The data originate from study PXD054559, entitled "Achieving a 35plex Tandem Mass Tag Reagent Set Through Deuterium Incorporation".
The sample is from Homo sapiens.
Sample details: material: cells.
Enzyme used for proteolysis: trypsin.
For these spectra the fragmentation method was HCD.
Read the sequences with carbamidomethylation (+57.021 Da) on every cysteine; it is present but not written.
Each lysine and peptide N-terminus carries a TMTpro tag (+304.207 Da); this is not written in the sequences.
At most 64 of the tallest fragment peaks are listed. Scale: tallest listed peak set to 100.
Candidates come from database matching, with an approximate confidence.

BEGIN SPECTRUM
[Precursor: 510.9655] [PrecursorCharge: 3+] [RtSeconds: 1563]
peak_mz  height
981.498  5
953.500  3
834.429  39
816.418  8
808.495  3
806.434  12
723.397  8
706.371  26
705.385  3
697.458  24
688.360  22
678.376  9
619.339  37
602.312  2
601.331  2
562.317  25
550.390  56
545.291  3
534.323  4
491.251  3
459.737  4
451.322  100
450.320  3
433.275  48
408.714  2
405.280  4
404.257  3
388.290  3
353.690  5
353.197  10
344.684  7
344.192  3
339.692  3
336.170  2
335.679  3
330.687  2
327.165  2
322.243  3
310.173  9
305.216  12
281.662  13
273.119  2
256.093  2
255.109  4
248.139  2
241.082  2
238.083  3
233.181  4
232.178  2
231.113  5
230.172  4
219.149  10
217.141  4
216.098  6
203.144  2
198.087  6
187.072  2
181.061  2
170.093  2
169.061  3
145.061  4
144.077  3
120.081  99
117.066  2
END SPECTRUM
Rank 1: QEGSQFVK
ID confidence: 0.99
Other contenders: -
PTMs: only the fixed ones
Elemental formula: C56[13C]14H113N13[15N]4O20
Mass error: +3.1 ppm
Intensity explained: 80%
Protein: Eukaryotic peptide chain release factor subunit 1 (ETF1, P62495)
Protein positions: 397-404
Organism: Homo sapiens
Observed mass: 1529.875 Da
Termini: one end was not made by the enzyme
Residues whose order the peaks leave open: none
Marked peaks: int(GS-CO) (117.066); imm F (120.081); int(GS) (145.061); int(EG-H2O) (169.061); int(EG) (187.072); int(SQ-H2O) (198.087); int(SQ) (216.098); int(GSQ-H2O) (255.109); int(GSQ) (273.119); whole tag (305.216); a1 (405.280); b1 (433.275); y1 (451.322); a2 (534.323); b2-NH3 (545.291); y2 (550.390); b2 (562.317); b3-H2O (601.331); b3-NH3 (602.312); b3 (619.339); a4 (678.376); b4-H2O (688.360); y3 (697.458); b4 (706.371); a5 (806.434); y4-NH3 (808.495); b5-H2O (816.418); b5 (834.429); a6 (953.500); b6 (981.498)